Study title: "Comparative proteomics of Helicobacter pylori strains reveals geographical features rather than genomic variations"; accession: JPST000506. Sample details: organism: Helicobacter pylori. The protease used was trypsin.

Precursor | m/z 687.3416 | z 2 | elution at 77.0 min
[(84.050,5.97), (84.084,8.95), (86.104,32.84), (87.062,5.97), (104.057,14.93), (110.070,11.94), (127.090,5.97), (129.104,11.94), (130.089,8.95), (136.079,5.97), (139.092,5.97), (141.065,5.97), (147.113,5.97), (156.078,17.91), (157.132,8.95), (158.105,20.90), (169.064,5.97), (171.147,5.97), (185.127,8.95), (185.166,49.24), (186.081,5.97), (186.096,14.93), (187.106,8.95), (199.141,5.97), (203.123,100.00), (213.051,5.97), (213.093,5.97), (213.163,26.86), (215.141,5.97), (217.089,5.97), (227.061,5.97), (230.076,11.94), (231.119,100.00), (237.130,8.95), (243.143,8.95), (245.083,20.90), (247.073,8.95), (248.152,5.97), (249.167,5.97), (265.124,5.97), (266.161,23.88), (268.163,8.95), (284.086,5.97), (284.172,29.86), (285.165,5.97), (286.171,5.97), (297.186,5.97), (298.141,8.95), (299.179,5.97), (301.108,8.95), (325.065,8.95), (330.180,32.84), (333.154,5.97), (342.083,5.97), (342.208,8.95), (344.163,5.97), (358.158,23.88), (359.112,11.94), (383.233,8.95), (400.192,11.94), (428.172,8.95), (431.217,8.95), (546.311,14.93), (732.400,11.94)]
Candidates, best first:
1. IANDEVSVYVHK | fairly confident, 90%
Chemical formula: C61H96N16O20 | Error: -21.8 ppm | Neutral mass: 1372.669 Da
Peaks accounted for:
[(84.050,5.97) [n/a], (84.084,8.95) [K-NH3 immonium], (86.104,32.84) [n/a], (87.062,5.97) [n/a], (104.057,14.93) [n/a], (110.070,11.94) [H immonium], (127.090,5.97) [n/a], (129.104,11.94) [y(1)-H2O], (130.089,8.95) [y(1)-NH3], (136.079,5.97) [Y immonium], (139.092,5.97) [n/a], (141.065,5.97) [n/a], (147.113,5.97) [y(1)], (156.078,17.91) [n/a], (157.132,8.95) [a(2)], (158.105,20.90) [n/a], (169.064,5.97) [n/a], (171.147,5.97) [n/a], (185.127,8.95) [b(2)], (185.166,49.24) [n/a], (186.081,5.97) [n/a], (186.096,14.93) [n/a], (187.106,8.95) [n/a], (199.141,5.97) [n/a], (203.123,100.00) [n/a], (213.051,5.97) [n/a], (213.093,5.97) [n/a], (213.163,26.86) [n/a], (215.141,5.97) [n/a], (217.089,5.97) [n/a], (227.061,5.97) [n/a], (230.076,11.94) [n/a], (231.119,100.00) [n/a], (237.130,8.95) [n/a], (243.143,8.95) [n/a], (245.083,20.90) [n/a], (247.073,8.95) [n/a], (248.152,5.97) [n/a], (249.167,5.97) [n/a], (265.124,5.97) [n/a], (266.161,23.88) [y(2)-H2O], (268.163,8.95) [n/a], (284.086,5.97) [n/a], (284.172,29.86) [y(2)], (285.165,5.97) [n/a], (286.171,5.97) [n/a], (297.186,5.97) [n/a], (298.141,8.95) [n/a], (299.179,5.97) [b(3)], (301.108,8.95) [n/a], (325.065,8.95) [n/a], (330.180,32.84) [n/a], (333.154,5.97) [n/a], (342.083,5.97) [n/a], (342.208,8.95) [n/a], (344.163,5.97) [n/a], (358.158,23.88) [n/a], (359.112,11.94) [n/a], (383.233,8.95) [y(3)], (400.192,11.94) [n/a], (428.172,8.95) [n/a], (431.217,8.95) [n/a], (546.311,14.93) [y(4)], (732.400,11.94) [y(6)]]